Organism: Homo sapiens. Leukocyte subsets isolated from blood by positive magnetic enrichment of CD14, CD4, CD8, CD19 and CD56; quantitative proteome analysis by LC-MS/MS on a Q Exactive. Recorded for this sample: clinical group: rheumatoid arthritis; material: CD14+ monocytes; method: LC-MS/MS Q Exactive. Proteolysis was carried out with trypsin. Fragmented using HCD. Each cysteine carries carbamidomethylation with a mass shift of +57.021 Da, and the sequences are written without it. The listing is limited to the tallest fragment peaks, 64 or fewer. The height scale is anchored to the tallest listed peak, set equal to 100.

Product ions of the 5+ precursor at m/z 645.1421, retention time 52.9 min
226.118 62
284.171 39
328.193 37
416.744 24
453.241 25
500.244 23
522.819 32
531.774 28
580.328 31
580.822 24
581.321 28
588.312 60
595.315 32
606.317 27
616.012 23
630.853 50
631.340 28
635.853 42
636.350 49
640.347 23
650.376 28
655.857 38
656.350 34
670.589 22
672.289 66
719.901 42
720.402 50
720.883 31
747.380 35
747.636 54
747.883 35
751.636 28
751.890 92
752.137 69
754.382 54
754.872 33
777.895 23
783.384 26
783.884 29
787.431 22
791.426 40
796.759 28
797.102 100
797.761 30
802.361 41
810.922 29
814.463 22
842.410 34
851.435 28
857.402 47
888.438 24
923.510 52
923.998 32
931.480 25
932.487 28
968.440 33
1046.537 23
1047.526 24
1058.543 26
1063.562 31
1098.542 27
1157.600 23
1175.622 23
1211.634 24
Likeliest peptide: AKQTLENERGELANEVKVLLQGKGDSEHK with an M+1 precursor 0.90
PTMs: none | Share of listed intensity explained: 25% | Taxon: Homo sapiens | Precursor neutral mass: 3220.674 Da (M+1 peak)
Ions assigned:
284.17	y2
328.19	b3
500.24	y4
606.32	y11^2+
655.86	y12^2+
672.29	y6
719.90	y13^2+
720.40	y13^2+ isotope
720.88	b13^2+
777.90	b14^2+
842.41	b15^2+
857.40	y8
931.48	y25^3+
968.44	y9-17
1098.54	y10
1211.63	y11